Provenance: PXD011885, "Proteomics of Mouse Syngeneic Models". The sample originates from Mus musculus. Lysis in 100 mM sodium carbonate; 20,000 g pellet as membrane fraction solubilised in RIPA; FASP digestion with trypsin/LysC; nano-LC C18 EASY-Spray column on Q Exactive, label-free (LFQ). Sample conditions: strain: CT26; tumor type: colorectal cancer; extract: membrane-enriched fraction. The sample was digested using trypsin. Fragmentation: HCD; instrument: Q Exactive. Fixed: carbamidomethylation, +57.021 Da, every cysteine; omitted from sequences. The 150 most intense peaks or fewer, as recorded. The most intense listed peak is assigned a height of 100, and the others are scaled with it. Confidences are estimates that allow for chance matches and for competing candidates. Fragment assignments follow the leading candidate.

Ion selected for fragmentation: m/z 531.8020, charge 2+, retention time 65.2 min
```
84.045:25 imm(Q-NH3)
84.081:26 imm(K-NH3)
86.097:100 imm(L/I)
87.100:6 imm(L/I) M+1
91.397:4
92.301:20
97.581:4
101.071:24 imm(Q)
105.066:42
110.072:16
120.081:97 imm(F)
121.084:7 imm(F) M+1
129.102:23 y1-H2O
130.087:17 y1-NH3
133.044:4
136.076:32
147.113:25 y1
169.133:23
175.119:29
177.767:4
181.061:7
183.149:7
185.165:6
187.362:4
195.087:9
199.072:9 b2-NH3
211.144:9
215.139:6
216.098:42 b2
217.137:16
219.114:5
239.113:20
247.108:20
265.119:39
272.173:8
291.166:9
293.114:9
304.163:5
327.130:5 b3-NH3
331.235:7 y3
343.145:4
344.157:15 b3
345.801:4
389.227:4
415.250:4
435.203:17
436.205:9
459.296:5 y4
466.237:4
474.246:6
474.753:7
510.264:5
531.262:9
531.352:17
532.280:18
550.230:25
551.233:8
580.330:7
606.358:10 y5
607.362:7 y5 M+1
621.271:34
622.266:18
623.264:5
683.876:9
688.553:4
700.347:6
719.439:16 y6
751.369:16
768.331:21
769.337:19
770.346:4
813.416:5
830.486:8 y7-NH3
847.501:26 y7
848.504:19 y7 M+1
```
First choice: SQQIFQAIK
Conf.: 99%
Competing matches: none found
Mods: none
Formula: C48H79N13O14
Theoretical neutral mass: 1061.5869 Da
Error: +2.4 ppm
Matched intensity: 44%
Bond coverage: 6 of 8
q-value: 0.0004
Source protein: MICOS complex subunit Mic27 (Apool, Q78IK4)
Protein positions: 172-180
Organism: Mus musculus
Cleavage: one end was not made by the enzyme
Order not shown by the fragments: S1-Q2, A7-I8